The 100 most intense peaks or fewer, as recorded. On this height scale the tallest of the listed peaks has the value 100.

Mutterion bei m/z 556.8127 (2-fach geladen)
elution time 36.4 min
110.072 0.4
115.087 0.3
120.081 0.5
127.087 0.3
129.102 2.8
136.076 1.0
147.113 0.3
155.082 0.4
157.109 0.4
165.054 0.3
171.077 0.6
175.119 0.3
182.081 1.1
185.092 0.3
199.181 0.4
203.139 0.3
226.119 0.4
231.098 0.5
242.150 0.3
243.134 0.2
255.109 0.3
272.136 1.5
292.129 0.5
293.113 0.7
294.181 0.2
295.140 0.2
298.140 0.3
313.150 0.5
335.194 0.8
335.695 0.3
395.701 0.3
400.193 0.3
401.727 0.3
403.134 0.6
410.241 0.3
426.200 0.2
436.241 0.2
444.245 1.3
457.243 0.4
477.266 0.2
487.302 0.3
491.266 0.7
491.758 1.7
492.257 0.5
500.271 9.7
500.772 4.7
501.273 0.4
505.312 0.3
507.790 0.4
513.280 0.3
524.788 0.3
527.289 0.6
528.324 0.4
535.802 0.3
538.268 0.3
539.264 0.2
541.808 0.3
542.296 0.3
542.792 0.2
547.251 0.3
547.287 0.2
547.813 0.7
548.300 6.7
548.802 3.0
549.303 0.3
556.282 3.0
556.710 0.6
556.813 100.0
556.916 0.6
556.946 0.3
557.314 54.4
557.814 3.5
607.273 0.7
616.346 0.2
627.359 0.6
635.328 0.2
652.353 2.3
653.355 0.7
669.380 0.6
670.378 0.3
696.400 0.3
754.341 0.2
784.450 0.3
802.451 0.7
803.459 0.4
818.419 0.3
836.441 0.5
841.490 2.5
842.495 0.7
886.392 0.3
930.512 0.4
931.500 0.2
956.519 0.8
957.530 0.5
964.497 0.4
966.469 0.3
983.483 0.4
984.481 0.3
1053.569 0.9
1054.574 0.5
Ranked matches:
1) RDQLRPSQL [almost certain, 99%]
Mods: none
Calculated monoisotopic mass: 1111.6098 Da
Bond coverage: 6 of 8
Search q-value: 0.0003
From protein: Dysferlin (DYSF, O75923)
Residues: 1693-1701
Neutral mass: 1111.611 Da
Fragment ions:
- y2-H2O, 242.150
- y2-NH3, 243.134
- b2-NH3, 255.109
- b2, 272.136
- int. PSQ-H2O, 295.140
- int. PSQ, 313.150
- b5 2+, 335.194
- b5 2+ iso1, 335.695
- b3, 400.193
- y4, 444.245
- b8 2+, 491.266
- b4, 513.280
- p-H2O 2+, 547.813
- p-NH3 2+, 548.300
- p-NH3 2+ iso1, 548.802
- p-NH3 2+ iso2, 549.303
- p 2+, 556.813
- p 2+ iso1, 557.314
- p 2+ iso2, 557.814
- b5-NH3, 652.353
- b5-NH3 iso1, 653.355
- b5, 669.380
- b5 iso1, 670.378
- y6-NH3, 696.400
- b7-NH3, 836.441
- y7, 841.490
- y7 iso1, 842.495
- y8, 956.519
- y8 iso1, 957.530
- b8-NH3, 964.497
Further peaks fit a co-eluting peptide: KTKFPAEQY (2+, m/z 556.29): y1 182.081, b4 505.312, y5 607.273, y6 754.341, b7 802.451, b8 930.512, y8 983.483

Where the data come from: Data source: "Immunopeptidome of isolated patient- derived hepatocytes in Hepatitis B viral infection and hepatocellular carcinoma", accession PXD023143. Organism: Homo sapiens. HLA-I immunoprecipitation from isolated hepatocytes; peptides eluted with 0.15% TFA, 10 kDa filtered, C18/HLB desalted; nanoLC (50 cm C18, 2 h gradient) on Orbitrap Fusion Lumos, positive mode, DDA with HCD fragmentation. Conditions of this sample: extract: HLA-I bound peptides (immunoprecipitation). Data were acquired on peptides that had not been treated with a protease. Fragmentation: HCD; instrument: Orbitrap Fusion Lumos.